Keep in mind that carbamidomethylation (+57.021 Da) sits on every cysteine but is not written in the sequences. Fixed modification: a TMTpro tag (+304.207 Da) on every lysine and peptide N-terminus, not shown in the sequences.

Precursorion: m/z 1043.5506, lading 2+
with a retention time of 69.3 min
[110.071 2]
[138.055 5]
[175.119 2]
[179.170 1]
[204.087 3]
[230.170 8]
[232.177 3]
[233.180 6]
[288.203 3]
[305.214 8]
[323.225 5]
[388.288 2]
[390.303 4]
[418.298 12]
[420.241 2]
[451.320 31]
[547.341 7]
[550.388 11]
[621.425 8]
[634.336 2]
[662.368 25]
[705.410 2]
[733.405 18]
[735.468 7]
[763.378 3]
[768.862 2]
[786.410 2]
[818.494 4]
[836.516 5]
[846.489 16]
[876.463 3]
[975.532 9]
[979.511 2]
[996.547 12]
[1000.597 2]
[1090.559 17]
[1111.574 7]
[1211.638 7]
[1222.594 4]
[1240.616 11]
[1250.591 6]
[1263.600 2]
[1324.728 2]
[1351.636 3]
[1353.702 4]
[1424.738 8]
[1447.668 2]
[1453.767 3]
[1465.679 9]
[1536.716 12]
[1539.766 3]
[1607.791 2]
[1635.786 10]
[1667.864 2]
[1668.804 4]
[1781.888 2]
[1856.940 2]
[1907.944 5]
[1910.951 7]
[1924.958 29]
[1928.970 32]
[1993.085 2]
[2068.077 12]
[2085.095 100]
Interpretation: LEDAIEDCTNAVK [99%]
PTMs: only the fixed ones; Chemical formula: C76[13C]14H150N18[15N]4O31S; Monoisotopic mass: 2085.0909 Da; Mass error: -2.0 ppm; Share of listed intensity explained: 52%; Backbone bonds with an ion: 12 of 12; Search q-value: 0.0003; From protein: DnaJ homolog subfamily C member 7 (Dnajc7, A0A0G2K435); Residues: 395-407; Species: Rattus norvegicus; Stretches of unproven order: none
What each peak is: {"451.32": "y1", "662.37": "b3", "733.41": "b4", "1090.56": "b7", "846.49": "b5", "1536.72": "b11", "418.30": "b1", "996.55": "y6", "1240.62": "y8", "550.39": "y2", "1635.79": "b12", "975.53": "b6", "1465.68": "b10", "305.21": "cleaved tag", "1424.74": "y10", "621.43": "y3", "547.34": "b2", "1111.57": "y7", "735.47": "y4", "1250.59": "b8", "836.52": "y5", "390.30": "a1", "818.49": "a5", "1668.80": "y12", "1222.59": "a8", "1353.70": "y9", "1351.64": "b9", "1539.77": "y11", "1447.67": "b10-H2O", "979.51": "y6-NH3", "705.41": "a4", "1607.79": "a12"}

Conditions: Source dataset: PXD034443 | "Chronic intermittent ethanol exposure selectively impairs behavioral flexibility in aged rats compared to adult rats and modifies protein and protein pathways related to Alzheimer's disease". Species of origin: Rattus norvegicus. Protease: trypsin. Acquisition instrument: Q Exactive HF.